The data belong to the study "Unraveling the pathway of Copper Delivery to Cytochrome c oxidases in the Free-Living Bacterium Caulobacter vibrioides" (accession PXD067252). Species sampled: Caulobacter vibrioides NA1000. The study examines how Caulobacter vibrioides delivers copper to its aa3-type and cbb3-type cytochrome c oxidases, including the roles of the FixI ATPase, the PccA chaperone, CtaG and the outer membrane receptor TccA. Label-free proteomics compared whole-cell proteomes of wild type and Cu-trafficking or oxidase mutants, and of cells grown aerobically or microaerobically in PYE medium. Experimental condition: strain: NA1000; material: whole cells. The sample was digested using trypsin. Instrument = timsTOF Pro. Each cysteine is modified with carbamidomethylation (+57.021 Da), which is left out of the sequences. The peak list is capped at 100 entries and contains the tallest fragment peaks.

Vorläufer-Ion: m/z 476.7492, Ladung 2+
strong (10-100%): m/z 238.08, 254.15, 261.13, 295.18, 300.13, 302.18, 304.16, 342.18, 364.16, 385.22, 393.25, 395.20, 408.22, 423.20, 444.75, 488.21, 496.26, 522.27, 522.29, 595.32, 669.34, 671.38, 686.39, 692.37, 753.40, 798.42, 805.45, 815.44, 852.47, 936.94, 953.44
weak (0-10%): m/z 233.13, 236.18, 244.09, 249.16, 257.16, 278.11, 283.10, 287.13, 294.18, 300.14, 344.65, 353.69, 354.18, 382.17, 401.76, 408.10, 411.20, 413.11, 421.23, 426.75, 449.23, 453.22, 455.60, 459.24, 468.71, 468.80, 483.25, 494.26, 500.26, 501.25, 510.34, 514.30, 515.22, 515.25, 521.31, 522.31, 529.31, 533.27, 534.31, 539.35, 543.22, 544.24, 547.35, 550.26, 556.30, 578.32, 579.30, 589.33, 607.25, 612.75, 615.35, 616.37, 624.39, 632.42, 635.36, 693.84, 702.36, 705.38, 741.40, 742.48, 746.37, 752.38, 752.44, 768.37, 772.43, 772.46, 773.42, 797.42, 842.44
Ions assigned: [(233.13, "a2"), (254.15, "b3-CH4SO"), (261.13, "b2"), (294.18, "y2"), (300.14, "b3-H2O"), (393.25, "y3"), (444.75, "prec-CH4SO++"), (521.31, "y4"), (543.22, "b5-NH3"), (595.32, "b6-CH4SO"), (635.36, "y5"), (692.37, "y6"), (805.45, "y7")]
Proposed peptide: M[+15.9949]LGNQVFK, probability 99%
Modified residues: oxidation on M1; Molecular formula: C42H69N11O12S; Precursor mass error: -1.0 ppm; Bond coverage: 6 of 7; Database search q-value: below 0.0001; Organism: Caulobacter vibrioides; Neutral mass: 951.484 Da; Order not shown by the fragments: F7-K8